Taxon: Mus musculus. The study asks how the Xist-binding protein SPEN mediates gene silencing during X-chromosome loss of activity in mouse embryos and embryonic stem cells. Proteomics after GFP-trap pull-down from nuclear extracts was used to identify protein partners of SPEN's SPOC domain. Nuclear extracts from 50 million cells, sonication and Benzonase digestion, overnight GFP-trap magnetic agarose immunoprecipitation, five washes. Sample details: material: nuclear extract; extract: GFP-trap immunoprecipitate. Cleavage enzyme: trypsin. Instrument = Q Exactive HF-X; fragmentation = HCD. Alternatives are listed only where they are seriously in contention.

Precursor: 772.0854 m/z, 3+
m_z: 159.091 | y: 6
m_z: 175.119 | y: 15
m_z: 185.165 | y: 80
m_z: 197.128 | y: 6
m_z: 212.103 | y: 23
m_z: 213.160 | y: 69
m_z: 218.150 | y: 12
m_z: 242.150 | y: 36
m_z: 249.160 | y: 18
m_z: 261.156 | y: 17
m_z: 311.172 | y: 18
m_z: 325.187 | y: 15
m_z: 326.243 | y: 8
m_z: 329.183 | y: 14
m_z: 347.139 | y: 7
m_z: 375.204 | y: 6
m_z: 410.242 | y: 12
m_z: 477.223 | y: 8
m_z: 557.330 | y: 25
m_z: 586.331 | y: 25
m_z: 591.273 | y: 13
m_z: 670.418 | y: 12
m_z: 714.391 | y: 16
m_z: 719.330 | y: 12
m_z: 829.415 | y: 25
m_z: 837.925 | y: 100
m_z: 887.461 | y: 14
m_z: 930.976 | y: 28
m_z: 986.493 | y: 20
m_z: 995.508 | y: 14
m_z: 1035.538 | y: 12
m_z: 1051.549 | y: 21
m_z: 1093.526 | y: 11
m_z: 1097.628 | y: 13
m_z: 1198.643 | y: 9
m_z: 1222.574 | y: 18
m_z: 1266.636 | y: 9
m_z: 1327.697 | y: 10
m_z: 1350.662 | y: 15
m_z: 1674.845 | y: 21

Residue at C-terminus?
K = lysine.

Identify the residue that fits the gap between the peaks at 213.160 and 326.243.
The distance between the peaks is 113.083, which fits the residue mass of leucine or isoleucine (L/I), 113.084.

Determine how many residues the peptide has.
The peptide is 20 residues long.

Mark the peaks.
837.925 [y14^2]; 185.165 [a2]; 213.160 [b2]; 242.150 [int(LQ)]; 930.976 [y16^2]; 829.415 [y14-17^2]; 212.103 [int(PN)]; 1051.549 [y18^2]; 1674.845 [y14]; 986.493 [y17-17^2]; 1222.574 [y10]; 311.172 [int(VPN)]; 261.156 [y2]; 1350.662 [y11]; 325.187 [int(PNI)]; 329.183 [int(LQS)]; 887.461 [y15^2]; 591.273 [y5]; 719.330 [y6]; 1093.526 [y9]; 326.243 [b3]; 375.204 [int(NFL)]; 197.128 [int(VP)]

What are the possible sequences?
- LVLQSVPNIKENFLQNSENK: 0.99